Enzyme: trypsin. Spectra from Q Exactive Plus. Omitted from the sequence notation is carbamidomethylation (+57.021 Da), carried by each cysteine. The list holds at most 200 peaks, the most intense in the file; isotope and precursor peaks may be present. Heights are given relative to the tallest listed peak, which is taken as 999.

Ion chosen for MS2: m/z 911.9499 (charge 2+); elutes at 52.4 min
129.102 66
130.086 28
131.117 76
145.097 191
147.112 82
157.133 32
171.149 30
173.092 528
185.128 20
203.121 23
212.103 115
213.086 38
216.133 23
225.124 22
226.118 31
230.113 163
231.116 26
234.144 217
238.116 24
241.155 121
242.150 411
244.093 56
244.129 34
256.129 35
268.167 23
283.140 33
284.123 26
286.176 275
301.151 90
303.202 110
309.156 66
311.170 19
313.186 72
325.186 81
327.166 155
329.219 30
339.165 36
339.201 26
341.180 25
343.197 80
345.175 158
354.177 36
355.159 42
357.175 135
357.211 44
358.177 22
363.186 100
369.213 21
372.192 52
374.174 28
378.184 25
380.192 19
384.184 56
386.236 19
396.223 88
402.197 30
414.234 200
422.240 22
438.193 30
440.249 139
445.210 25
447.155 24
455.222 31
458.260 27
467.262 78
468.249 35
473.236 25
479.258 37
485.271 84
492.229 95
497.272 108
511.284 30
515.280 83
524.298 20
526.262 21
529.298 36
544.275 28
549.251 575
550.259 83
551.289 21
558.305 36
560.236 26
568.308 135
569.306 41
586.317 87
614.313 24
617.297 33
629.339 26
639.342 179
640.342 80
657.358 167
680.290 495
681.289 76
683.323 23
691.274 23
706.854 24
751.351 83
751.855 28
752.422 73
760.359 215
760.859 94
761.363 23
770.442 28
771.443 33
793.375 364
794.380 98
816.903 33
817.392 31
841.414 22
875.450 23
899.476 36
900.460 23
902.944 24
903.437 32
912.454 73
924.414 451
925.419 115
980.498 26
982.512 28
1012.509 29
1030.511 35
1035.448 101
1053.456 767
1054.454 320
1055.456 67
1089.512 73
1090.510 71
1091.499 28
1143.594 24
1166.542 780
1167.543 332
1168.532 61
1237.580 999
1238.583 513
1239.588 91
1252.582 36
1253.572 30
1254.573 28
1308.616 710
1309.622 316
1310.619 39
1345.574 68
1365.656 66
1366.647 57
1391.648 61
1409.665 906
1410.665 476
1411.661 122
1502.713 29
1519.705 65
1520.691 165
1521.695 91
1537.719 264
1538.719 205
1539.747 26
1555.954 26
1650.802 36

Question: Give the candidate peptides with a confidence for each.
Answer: TAIQTAAIEMLMGEESK (99%)

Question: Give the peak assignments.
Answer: y1 +K (147.112), y2 +S (234.144), y3 +E (363.186), y4 +E (492.229), y5 +G (549.251), y6 +M (680.290), y7 +L (793.375), y8 +M (924.414), y9 +E (1053.456), y10 +I (1166.542), y11 +A (1237.580), y12 +A (1308.616), y13 +T (1409.665), y14 +Q (1537.719), y15 +I (1650.802), b2 +TA (173.092), b3 +I (286.176), b4 +Q (414.234), b5 +T (515.280), b6 +A (586.317), b7 +A (657.358), b8 +I (770.442), b9 +E (899.476), y1-18 (129.102), y1-17 (130.086), y2-18 (216.133), y3-18 (345.175), y9-18 (1035.448), y13-18 (1391.648), y14-18 (1519.705), y14-17 (1520.691), y14-18^2 (760.359), y15-18^2 (816.903), y15-17^2 (817.392), b3-18 (268.167), b4-18 (396.223), b5-18 (497.272), b6-18 (568.308), b7-18 (639.342), b8-18 (752.422), b10-18 (1012.509), a2 (145.097), a4 (386.236), precursor-18^2 (902.944), precursor-17^2 (903.437), int(AI-28) (157.133), int(AI) (185.128), int(QT-18) (212.103), int(TAA-18) (226.118), int(QT) (230.113), int(IQ) (242.150), int(TAA) (244.129), int(QTA-18) (283.140), int(QTA) (301.151), int(AIQ) (313.186), int(IQT-18) (325.186), int(IQT) (343.197), int(TAAI) (357.211), int(IEM) (374.174), int(AIEM) (445.210), int(MGEE) (447.155), int(QT) isotope (231.116), y5 isotope (550.259), b6-18 isotope (569.306), b7-18 isotope (640.342), y6 isotope (681.289), y14-18^2 isotope (760.859), y14-18^2 2nd isotope (761.363), y7 isotope (794.380), y8 isotope (925.419), y9 isotope (1054.454), y9 2nd isotope (1055.456), y10 isotope (1167.543), y11 isotope (1238.583), y11 2nd isotope (1239.588), y12 isotope (1309.622), y12 2nd isotope (1310.619), y13 isotope (1410.665), y13 2nd isotope (1411.661), y14-17 isotope (1521.695), y14 isotope (1538.719)